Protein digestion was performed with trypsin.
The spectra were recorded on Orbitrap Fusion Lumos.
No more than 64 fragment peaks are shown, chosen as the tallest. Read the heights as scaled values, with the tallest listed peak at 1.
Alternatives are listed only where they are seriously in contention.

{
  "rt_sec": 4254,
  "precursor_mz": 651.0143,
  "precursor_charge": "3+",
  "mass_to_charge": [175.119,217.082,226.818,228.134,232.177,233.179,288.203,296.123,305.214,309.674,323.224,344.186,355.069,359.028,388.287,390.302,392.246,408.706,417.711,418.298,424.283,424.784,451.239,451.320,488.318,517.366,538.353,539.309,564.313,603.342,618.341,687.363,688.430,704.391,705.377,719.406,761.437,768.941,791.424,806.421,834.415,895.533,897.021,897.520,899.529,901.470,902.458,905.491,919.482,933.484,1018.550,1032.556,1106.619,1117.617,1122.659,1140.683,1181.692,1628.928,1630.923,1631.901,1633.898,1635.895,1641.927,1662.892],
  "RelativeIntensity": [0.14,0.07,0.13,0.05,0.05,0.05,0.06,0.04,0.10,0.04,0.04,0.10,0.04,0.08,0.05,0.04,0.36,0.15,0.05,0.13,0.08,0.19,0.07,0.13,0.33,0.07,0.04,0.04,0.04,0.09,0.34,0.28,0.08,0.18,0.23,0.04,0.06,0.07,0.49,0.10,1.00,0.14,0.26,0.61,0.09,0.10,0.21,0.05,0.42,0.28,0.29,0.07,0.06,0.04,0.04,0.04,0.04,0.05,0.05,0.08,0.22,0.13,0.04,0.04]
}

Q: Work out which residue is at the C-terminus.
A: R (arginine).

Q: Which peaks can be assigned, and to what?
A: [(175.119, "y1"), (288.203, "y2"), (488.318, "y4"), (603.342, "y5"), (704.391, "y6"), (791.424, "y7"), (919.482, "y8"), (1018.550, "y9"), (1117.617, "y10"), (392.246, "b1"), (618.341, "b3"), (705.377, "b4"), (834.415, "b5"), (933.484, "b6"), (1032.556, "b7"), (344.186, "y6-NH3(2+)"), (901.470, "y8-H2O"), (902.458, "y8-NH3"), (451.239, "y8-H2O(2+)"), (687.363, "b4-H2O"), (806.421, "a5"), (905.491, "a6"), (217.082, "int. ES"), (228.134, "int. VQ"), (305.214, "whole tag")]

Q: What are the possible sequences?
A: [+304.2071]-SPESEVVQSTDSILR [99%]

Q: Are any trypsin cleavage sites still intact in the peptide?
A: None present.

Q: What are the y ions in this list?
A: y1, y2, y4, y5, y6, y7, y8, y9 and y10.